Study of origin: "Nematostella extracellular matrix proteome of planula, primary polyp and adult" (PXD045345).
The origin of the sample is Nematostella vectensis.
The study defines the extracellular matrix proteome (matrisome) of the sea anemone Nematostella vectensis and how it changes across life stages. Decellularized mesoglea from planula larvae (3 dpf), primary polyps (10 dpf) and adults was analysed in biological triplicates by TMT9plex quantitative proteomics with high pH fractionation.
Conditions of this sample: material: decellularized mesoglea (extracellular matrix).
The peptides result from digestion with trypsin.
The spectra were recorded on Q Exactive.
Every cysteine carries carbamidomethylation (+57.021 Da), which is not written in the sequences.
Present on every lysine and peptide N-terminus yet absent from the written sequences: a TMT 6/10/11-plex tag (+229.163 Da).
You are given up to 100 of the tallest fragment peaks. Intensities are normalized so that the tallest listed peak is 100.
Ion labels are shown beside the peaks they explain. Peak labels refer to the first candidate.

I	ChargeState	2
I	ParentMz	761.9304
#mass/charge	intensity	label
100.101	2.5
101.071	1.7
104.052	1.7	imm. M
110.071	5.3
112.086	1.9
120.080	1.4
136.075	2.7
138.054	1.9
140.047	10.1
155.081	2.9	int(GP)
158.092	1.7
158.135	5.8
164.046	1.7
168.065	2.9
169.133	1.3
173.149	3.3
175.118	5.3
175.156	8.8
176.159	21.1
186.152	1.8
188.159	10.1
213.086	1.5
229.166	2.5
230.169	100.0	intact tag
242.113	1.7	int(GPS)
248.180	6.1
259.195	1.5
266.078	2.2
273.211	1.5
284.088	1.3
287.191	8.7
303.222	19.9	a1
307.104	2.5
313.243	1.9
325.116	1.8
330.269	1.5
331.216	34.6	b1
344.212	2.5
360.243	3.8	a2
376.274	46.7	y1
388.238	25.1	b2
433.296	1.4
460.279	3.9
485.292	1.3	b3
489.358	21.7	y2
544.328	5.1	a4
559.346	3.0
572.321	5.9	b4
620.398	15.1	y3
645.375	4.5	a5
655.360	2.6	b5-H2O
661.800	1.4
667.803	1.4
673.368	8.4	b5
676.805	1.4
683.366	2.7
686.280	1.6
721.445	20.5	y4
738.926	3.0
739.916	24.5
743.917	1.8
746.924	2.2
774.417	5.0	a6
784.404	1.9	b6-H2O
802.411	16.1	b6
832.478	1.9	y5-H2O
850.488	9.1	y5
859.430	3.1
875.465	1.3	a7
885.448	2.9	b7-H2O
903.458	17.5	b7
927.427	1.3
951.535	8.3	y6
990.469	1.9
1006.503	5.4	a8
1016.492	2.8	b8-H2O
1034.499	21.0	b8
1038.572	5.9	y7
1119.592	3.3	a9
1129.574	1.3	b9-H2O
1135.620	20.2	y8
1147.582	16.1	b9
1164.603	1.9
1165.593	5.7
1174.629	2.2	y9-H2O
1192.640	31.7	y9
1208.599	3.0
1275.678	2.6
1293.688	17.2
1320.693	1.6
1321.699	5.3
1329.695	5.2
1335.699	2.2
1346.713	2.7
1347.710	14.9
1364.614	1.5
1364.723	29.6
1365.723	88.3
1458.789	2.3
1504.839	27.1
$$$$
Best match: TGPSTETMLK, 0.99
Calculated monoisotopic mass: 1521.8478 Da
Precursor error: -1.0 ppm
Cleavages seen: 9 of 9
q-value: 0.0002
Species: Nematostella vectensis
Residues whose order the peaks leave open: none